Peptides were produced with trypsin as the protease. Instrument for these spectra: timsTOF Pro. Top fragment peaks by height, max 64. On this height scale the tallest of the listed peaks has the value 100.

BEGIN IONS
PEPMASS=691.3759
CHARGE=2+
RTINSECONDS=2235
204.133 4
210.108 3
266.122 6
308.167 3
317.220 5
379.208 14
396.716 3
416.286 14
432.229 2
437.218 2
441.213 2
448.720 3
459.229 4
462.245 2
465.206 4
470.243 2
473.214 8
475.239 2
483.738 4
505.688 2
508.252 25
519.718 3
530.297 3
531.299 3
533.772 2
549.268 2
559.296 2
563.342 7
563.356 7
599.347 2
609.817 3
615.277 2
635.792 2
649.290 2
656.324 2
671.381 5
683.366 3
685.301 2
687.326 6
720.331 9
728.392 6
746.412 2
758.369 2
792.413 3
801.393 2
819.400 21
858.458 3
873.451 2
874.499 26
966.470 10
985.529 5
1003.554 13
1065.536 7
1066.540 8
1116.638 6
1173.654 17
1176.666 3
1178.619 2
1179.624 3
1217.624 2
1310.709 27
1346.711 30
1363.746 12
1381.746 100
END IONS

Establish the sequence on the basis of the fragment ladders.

Converting the precursor at m/z 691.3759 (2+) to neutral mass gives 1380.737 Da.

y-ion ladder, read starting at the C-terminus, from H2O plus a proton (19.018):
y2 204.133: +185.115 = a gap that fits G + K (order open)
y3 317.220: +113.087 = L/I
y4 416.286: +99.066 = V
y5 563.356: +147.070 = F
y 874.499: +311.143 = a gap of unknown composition
y 1003.554: +129.055 = E
y 1116.638: +113.084 = L/I
y 1173.654: +57.016 = G
y 1310.709: +137.055 = H
Whole peptide (MH+) minus the last y ion: 71.04 = A

b ladder from the N-terminus, baseline proton = 1.007:
b 266.122: +265.115 = a gap that fits H + Q (order open)
b 379.208: +113.086 = L/I
b 508.252: +129.044 = E
b 720.331: +212.079 = a gap that fits D + P (order open)
b 819.400: +99.069 = V
b 966.470: +147.070 = F
b 1065.536: +99.066 = V
b 1178.619: +113.083 = L/I
MH+ - H2O - last b ion: 185.11 = a gap that fits G + K (order open)

That gives AHGLE(212.079 Da)VFVL(185.115 Da); these steps do not settle the rest. I and L are not distinguished.

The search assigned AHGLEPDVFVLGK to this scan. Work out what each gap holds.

The gap of 212.079 is PD, calculated 212.080.
The gap of 185.115 is GK, calculated 185.116.
The whole peptide comes to 1380.740 Da, against 1380.737 measured.

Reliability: 99%
Annotated peaks: 204.133 [y2], 266.122 [b3], 317.220 [y3], 379.208 [b4], 416.286 [y4], 483.738 [b9++], 508.252 [b5], 563.356 [y5], 671.381 [internal PDVFVL], 720.331 [b7], 801.393 [b8-H2O], 819.400 [b8], 874.499 [y8], 966.470 [b9], 985.529 [y9-H2O], 1003.554 [y9], 1065.536 [b10], 1066.540 [b10 isotope], 1116.638 [y10], 1173.654 [y11], 1178.619 [b11], 1217.624 [b12-H2O], 1310.709 [y12], 1381.746 [prec]